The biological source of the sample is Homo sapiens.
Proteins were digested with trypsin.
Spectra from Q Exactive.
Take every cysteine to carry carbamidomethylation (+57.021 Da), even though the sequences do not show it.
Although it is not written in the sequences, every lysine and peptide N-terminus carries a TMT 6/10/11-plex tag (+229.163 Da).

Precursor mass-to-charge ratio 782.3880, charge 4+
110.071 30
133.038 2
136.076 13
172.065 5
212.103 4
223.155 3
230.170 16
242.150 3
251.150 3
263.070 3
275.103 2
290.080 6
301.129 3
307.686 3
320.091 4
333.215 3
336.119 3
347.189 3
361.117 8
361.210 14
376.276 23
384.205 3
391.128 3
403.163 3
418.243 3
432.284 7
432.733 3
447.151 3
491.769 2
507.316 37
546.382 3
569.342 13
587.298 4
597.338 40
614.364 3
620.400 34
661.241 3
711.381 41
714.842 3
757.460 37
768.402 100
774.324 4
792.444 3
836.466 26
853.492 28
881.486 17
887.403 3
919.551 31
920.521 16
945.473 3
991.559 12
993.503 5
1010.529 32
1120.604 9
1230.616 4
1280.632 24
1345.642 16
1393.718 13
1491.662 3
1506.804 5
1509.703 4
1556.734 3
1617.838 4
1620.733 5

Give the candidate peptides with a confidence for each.
MVHNGIEYGDM[Oxidation]QLICEAYHLMK (99%)

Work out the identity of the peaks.
  110.071 imm H
  136.076 imm Y
  223.155 int. HL-CO
  230.170 cleaved tag
  242.150 int. QL
  251.150 int. HL
  263.070 int. DM[Oxidation]
  290.080 int. CE
  301.129 int. YH
  320.091 int. GDM[Oxidation]
  333.215 a1+
  336.119 int. YGD
  347.189 b4-H2O++
  361.117 int. CEA
  361.210 b1+
  376.276 y1+
  391.128 int. DM[Oxidation]Q
  403.163 int. ICE
  432.284 a2+
  432.733 b6-NH3++
  507.316 y2+
  569.342 a3+
  587.298 b8++
  597.338 b3+
  620.400 y3+
  711.381 b4+
  757.460 y4+
  768.402 b5+
  853.492 a6+
  881.486 b6+
  920.521 y5+
  991.559 y6+
  993.503 b7-NH3+
  1010.529 b7+
  1120.604 y7+
  1230.616 b9+
  1280.632 y8+
  1345.642 b10+
  1393.718 y9+
  1506.804 y10+
  1556.734 b12-CH4SO+
  1617.838 y11-NH3+
  1620.733 b12+

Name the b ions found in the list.
b1, b3, b4, b5, b6, b7, b8, b9, b10 and b12.

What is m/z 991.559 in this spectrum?
m/z 991.559 is y6+: the last 6 residues (AYHLMK), charge 1+.

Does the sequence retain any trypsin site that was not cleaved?
No missed sites.